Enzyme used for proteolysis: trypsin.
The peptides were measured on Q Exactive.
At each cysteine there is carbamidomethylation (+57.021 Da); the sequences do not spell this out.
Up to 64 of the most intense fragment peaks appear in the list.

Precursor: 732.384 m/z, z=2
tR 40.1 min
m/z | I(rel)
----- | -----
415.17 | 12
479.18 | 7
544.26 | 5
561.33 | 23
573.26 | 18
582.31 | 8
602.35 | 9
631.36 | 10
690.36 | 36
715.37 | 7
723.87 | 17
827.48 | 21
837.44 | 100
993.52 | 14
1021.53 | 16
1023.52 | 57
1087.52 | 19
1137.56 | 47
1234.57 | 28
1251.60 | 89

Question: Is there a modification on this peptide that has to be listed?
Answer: No, none.

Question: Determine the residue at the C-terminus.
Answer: K, lysine.

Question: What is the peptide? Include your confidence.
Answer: VLNNWFESDVLK - 0.99

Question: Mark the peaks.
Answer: y5 at 561.33, y6 at 690.36, y7 at 837.44, y8 at 1023.52, y9 at 1137.56, y10 at 1251.60, y10-NH3 at 1234.57, prec-NH3++ at 723.87, internal-NNW at 415.17, internal-FESD at 479.18